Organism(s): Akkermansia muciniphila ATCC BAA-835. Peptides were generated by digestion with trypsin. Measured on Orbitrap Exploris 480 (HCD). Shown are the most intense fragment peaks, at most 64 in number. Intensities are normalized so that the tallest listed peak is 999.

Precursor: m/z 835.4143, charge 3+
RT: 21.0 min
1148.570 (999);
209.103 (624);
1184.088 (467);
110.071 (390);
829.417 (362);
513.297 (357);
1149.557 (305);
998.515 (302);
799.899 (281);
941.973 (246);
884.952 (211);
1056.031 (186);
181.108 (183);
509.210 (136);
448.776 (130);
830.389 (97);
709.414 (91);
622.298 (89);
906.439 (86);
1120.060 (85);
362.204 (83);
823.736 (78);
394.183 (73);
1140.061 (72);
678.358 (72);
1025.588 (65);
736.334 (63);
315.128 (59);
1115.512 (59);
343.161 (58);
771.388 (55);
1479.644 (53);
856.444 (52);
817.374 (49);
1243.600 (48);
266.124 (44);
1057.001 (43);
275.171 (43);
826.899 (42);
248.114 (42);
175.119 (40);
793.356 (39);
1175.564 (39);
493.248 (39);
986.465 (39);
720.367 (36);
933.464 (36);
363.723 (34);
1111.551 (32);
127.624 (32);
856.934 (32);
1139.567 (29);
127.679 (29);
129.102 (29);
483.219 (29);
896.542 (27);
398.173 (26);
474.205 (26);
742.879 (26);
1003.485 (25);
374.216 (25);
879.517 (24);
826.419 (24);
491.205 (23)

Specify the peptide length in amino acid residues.
25 residues.

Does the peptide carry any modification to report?
The answer is no.

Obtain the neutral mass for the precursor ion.
2503.221 Da = 3 × (m/z − 1.00728).

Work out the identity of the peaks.
y1 +R	175.119
y4 +AAG	374.216
y7 2+ +PVR	363.723
y9 +GL	896.542
y9 2+	448.776
y10 +E	1025.588
y10 2+	513.297
y13 2+ +NTD	678.358
y14 2+ +E	742.879
y15 2+ +G	771.388
y16 2+ +G	799.899
y17 2+ +I	856.444
y18 2+ +G	884.952
y19 2+ +N	941.973
y20 2+ +L	998.515
y21 2+ +D	1056.031
y22 2+ +Q	1120.060
y23 2+ +G	1148.570
y24 2+ +A	1184.088
b2 +HA	209.103
b3 +G	266.124
b4 +Q	394.183
b5 +D	509.210
b6 +L	622.298
b7 +N	736.334
b8 +G	793.356
b9 +I	906.439
b15	1479.644
y7-NH3	709.414
y9-NH3	879.517
y19-NH3 2+	933.464
y22-NH3 2+	1111.551
y23-H2O 2+	1139.567
y23-NH3 2+	1140.061
y24-NH3 2+	1175.564
b3-H2O	248.114
b5-H2O	491.205
b21-H2O 2+	1057.001
a2	181.108
precursor-H2O 3+	829.417
int(DLN)	343.161
Imm-H	110.071

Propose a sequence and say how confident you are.
HAGQDLNGIGGENTDEGLPVRAAGR
Probability correct: 99%
Other contenders: n/a

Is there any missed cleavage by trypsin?
No cut occurred after R21, so the count is 1.

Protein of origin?
Peptidase M23 (Amuc_0253, B2UME7), residues 106 to 130.

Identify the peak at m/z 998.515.
It is y20 2+ at m/z 998.515: the last 20 residues (LNGIGGENTDEGLPVRAAGR), charge 2+.

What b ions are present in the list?
b2, b3, b4, b5, b6, b7, b8, b9 and b15.